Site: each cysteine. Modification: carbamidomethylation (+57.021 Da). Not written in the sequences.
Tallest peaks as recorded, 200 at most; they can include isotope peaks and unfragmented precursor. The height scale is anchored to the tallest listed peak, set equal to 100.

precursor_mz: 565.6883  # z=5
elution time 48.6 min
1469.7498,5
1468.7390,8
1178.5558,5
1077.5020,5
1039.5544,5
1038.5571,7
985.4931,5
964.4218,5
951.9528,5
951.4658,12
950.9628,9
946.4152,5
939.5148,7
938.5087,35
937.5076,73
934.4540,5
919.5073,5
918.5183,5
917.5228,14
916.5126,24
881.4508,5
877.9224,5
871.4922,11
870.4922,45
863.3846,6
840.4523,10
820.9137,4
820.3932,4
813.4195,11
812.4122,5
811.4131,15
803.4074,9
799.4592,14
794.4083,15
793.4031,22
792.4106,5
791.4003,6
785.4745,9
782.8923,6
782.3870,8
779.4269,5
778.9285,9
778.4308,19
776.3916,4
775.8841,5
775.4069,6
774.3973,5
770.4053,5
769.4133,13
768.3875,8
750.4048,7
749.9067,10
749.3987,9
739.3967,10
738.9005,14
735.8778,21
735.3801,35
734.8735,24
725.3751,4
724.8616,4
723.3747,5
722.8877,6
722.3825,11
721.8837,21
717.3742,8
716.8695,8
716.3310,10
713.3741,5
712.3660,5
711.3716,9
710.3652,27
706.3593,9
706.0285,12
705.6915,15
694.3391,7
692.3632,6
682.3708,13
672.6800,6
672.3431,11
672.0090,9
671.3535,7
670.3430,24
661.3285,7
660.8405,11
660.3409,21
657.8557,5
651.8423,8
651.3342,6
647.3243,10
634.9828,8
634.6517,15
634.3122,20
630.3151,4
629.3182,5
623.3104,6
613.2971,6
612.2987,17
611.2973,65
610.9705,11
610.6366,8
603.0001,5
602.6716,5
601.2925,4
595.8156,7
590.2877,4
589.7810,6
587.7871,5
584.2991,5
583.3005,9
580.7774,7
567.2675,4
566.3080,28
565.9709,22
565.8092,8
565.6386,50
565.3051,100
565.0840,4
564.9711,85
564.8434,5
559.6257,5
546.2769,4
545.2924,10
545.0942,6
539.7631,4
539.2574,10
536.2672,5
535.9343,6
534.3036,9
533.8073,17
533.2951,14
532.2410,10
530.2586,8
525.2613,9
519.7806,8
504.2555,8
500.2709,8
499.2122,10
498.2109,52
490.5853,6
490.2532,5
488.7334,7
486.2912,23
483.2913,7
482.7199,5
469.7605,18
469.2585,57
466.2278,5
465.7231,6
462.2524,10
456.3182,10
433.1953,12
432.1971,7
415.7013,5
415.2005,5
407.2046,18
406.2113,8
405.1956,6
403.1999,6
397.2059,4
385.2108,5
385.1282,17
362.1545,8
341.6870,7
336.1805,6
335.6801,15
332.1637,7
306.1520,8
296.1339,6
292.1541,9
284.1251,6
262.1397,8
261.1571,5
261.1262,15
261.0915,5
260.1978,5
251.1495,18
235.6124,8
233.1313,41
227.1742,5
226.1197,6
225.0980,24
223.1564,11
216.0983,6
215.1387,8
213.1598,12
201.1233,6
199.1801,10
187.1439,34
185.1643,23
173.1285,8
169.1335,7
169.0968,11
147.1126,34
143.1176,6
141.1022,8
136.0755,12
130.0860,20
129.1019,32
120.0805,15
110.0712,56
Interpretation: SHCLLVTLASHHPADFTPAVHASLDK, probability 0.99
Formula: C125H194N36O37S | Monoisotopic mass: 2823.4126 Da | Precursor error: -2.7 ppm | Precursor neutral mass: 2823.405 Da | Cleavage: one end was not made by the enzyme | Order not fixed by the main ion series: S1-H2, S10-H11, P13-D15, S23-L24
Peaks accounted for:
110.0712 imm H
120.0805 imm F
129.1019 y1-H2O
130.0860 y1-NH3
141.1022 int PA-CO
147.1126 y1
169.0968 int PA
173.1285 int VT-CO
185.1643 int LV-CO
187.1439 int TL-CO
199.1801 int LL-CO
201.1233 int VT
213.1598 int LV
215.1387 int TL
225.0980 b2
227.1742 int LL
262.1397 y2
284.1251 int PAD
296.1339 int ASH
306.1520 b5 2+
335.6801 y6 2+
336.1805 y6 2+ iso1
362.1545 int SHH
385.1282 b3
385.2108 y7 2+
397.2059 b7-H2O 2+
406.2113 b7 2+
433.1953 int ASHH
462.2524 y4
469.2585 y9 2+
469.7605 y9 2+ iso1
490.2532 y14 3+
490.5853 y14 3+ iso1
498.2109 b4
499.2122 b4 iso1
519.7806 y10 2+
532.2410 int PADFT
533.2951 y5
534.3036 y5 iso1
535.9343 y15 3+
536.2672 y15 3+ iso1
583.3005 a5
584.2991 a5 iso1
610.6366 y17 3+
610.9705 y17 3+ iso1
611.2973 b5
612.2987 b5 iso1
613.2971 b5 iso2
634.3122 y18 3+
634.6517 y18 3+ iso1
634.9828 y18 3+ iso2
670.3430 y6
672.0090 y19 3+
672.3431 y19 3+ iso1
672.6800 y19 3+ iso2
682.3708 a6
692.3632 b6-H2O
705.6915 y20 3+
706.0285 y20 3+ iso1
706.3593 y20 3+ iso2
710.3652 b6
711.3716 b6 iso1
734.8735 y14 2+
735.3801 y14 2+ iso1
735.8778 y14 2+ iso2
769.4133 y7
793.4031 b7-H2O
794.4083 b7-H2O iso1
803.4074 y15 2+
811.4131 b7
812.4122 b7 iso1
820.3932 b15 2+
840.4523 y8
919.5073 y9-H2O
937.5076 y9
938.5087 y9 iso1
939.5148 y9 iso2
950.9628 y18 2+
951.4658 y18 2+ iso1
1038.5571 y10
1039.5544 y10 iso1
1468.7390 y14
1469.7498 y14 iso1

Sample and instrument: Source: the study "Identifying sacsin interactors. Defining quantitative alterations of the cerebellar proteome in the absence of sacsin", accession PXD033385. The study covers Homo sapiens and Mus musculus. Enzyme used for proteolysis: trypsin. Tandem mass spectra were obtained by HCD.